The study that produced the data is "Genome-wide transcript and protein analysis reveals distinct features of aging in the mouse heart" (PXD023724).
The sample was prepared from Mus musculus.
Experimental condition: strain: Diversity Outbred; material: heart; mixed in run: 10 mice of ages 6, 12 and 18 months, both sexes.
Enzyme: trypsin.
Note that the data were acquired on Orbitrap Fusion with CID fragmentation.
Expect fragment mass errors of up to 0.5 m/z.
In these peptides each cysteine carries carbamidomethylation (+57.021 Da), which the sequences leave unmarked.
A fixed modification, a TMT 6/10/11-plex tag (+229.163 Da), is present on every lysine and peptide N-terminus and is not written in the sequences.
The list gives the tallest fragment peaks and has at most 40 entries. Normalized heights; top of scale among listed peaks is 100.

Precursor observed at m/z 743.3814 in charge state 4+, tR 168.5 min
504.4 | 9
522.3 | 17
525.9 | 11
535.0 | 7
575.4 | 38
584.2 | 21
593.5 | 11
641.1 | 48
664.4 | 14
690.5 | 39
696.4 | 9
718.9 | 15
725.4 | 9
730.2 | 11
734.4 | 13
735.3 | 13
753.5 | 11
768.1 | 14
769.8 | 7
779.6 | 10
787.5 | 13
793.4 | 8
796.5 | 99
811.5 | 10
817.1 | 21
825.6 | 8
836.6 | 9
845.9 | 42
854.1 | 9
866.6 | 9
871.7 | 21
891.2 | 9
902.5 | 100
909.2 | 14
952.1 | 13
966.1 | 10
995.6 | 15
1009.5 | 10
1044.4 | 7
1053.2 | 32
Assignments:
- 522.3: y4
- 593.5: y5 +A
- 664.4: y6 +A
- 768.1: y14(2+)
- 796.5: y15(2+) +G
- 845.9: y16(2+) +V
- 902.5: y17(2+) +I
- 952.1: y18(2+) +V
- 995.6: y19(2+) +S
- 1053.2: y20(2+) +D
- 753.5: b5
- 866.6: b6 +I
- 535.0: b8(2+) +DS
- 641.1: b10(2+) +VI
- 690.5: b11(2+) +V
- 825.6: b14(2+) +GNV
- 891.2: b15(2+) +M
- 575.4: y5-H2O
Best match: VPPETIDSVIVGNVMQSSSDAAYLAR and a sodium ion in place of a proton (+21.982 Da), position not fixed by the fragments, low
Neutral mass: 2969.496 Da